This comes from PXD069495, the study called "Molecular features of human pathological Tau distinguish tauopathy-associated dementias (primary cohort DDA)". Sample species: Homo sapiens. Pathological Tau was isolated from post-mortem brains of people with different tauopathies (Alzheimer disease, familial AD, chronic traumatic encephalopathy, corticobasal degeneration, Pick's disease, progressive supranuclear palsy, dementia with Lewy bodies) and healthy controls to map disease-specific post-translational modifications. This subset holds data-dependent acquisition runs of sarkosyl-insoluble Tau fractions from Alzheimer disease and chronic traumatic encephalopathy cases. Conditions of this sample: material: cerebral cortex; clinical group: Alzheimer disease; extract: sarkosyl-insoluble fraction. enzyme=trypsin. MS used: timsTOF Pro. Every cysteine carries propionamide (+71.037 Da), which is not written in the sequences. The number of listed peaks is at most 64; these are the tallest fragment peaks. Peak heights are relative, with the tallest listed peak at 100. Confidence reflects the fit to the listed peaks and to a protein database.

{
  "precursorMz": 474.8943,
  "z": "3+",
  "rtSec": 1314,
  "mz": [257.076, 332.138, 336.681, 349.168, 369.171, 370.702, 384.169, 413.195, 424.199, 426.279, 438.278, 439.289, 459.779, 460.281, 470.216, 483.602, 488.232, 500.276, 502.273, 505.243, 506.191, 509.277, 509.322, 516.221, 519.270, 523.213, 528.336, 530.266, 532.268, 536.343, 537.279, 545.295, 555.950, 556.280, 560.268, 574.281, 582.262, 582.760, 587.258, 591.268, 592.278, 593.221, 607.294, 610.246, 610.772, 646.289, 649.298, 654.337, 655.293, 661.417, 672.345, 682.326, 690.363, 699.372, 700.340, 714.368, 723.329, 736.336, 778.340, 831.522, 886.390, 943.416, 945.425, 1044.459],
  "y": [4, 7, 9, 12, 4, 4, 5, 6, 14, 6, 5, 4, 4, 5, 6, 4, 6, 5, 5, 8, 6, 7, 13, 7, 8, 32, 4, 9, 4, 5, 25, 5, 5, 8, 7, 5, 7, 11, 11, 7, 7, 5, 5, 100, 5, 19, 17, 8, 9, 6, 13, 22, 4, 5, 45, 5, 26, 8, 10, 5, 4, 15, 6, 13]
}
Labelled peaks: 349.168 is y2 | 523.213 is y3 | 610.246 is y4 | 723.329 is y5 | 886.390 is y6 | 943.416 is y7 | 1044.459 is y8 | 591.268 is y9^2 | 655.293 is y11^2 | 537.279 is b6 | 700.340 is b7 | 332.138 is y2-NH3 | 506.191 is y3-NH3 | 593.221 is y4-NH3 | 582.262 is y9-H2O^2 | 610.772 is y10-H2O^2 | 646.289 is y11-H2O^2 | 519.270 is b6-H2O | 682.326 is b7-H2O | 672.345 is a7
Suggested sequence: LAGHTGYLSCCR
Est. probability: 99%
PTMs: only the fixed ones
Elemental formula: C59H95N19O18S2
Explained intensity: 57%
Cleavages seen: 9 of 11
From protein: Guanine nucleotide-binding protein G(I)/G(S)/G(T) subunit beta-1 (GNB1, P62873)
Protein positions: 139-150
Precursor neutral mass: 1421.661 Da
Specificity: one end was not made by the enzyme
Order not fixed by the main ion series: A2-G3, C11-R12